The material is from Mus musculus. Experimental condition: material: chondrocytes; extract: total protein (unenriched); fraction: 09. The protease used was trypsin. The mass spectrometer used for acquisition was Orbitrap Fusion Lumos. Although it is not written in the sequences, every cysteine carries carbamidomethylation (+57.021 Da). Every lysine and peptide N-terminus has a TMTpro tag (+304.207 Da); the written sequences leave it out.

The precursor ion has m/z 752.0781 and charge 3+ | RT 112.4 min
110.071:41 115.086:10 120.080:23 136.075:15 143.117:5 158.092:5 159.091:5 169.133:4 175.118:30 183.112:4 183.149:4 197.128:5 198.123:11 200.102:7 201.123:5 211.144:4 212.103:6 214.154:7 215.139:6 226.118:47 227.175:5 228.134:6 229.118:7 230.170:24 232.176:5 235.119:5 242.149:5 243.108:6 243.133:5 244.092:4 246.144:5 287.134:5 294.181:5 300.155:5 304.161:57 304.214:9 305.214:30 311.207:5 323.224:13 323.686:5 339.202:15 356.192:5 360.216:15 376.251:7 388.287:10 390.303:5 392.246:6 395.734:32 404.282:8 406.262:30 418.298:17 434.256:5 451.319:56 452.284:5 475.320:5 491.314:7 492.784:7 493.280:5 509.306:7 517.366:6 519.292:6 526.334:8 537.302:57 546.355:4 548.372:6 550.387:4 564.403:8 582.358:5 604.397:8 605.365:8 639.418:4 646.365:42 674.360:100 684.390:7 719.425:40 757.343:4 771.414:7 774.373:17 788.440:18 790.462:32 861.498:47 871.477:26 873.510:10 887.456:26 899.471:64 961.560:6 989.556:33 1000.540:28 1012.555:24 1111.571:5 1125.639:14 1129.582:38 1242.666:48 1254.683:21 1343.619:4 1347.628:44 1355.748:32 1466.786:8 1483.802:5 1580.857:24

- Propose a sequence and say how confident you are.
  TMHPQLLELLNQLDER (confidence 0.99)

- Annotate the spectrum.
  y1 = 175.118; y2 = 304.161; y6 = 774.373; y7 = 887.456; y8 = 1000.540; y9 = 1129.582; y10 = 1242.666; y11 = 1355.748; y12 = 1483.802; y13 = 1580.857; b1 = 406.262; b2 = 537.302; b3 = 674.360; b4 = 771.414; b5 = 899.471; b6 = 1012.555; b7 = 1125.639; b8 = 1254.683; b9²⁺ = 684.390; y1-NH3 = 158.092; y2-NH3 = 287.134; y6-NH3 = 757.343; y9-H2O = 1111.571; y12-NH3 = 1466.786; b2-H2O = 519.292; a2 = 509.306; a3 = 646.365; a5 = 871.477; int(PQ-CO) = 198.123; int(LD-CO) = 201.123; int(QL-CO) = 214.154; int(LE-CO) = 215.139; int(PQ) = 226.118; int(LL) = 227.175; int(LN) = 228.134; int(LD) = 229.118; int(HP) = 235.119; int(QL) = 242.149; int(NQ) = 243.108; int(LE) = 243.133; int(PQL) = 339.202; int(LNQ) = 356.192; int(PQLL) = 452.284; Imm-H = 110.071; whole tag = 305.214

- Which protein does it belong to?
  Hepatocyte growth factor-regulated tyrosine kinase substrate (Hgs, Q99LI8), residues 446 to 461.

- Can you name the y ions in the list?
  y1, y2, y6, y7, y8, y9, y10, y11, y12 and y13.

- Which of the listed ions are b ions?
  b1, b2, b3, b4, b5, b6, b7, b8 and b9.